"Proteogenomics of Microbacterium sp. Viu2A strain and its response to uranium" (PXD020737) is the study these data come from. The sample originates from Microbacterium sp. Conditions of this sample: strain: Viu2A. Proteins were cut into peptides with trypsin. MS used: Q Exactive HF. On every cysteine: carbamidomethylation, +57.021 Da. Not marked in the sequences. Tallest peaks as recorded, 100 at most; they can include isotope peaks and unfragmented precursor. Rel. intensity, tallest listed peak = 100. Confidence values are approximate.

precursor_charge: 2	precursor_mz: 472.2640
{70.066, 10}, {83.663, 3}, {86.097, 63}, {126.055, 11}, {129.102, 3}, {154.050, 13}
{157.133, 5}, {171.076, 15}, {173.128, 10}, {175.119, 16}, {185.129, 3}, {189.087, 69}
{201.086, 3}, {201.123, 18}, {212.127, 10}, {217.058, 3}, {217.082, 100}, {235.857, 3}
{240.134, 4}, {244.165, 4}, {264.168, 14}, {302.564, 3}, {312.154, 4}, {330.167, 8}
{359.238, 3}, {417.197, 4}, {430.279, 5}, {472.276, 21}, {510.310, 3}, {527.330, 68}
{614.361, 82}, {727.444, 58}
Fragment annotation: y1 +R (175.119), y3 +AL (359.238), y4 +A (430.279), y5 +P (527.330), y5(2+) (264.168), y6 +S (614.361), y7 +I (727.444), b2 +SE (217.082), b3 +I (330.167), b4 +S (417.197), b3-H2O (312.154), a2 (189.087), internal-AL-CO (157.133), internal-IS-CO (173.128), internal-AL (185.129), internal-IS (201.123), internal-PAA (240.134), imm(P) (70.066), imm(L/I) (86.097)
Assignment: SEISPAALR 99%
Modifications: none
Formula: C40H70N12O14
Monoisotopic mass: 942.5134 Da
Precursor error: +0.0 ppm
Share of listed intensity explained: 85%
Bonds covered: 6 of 8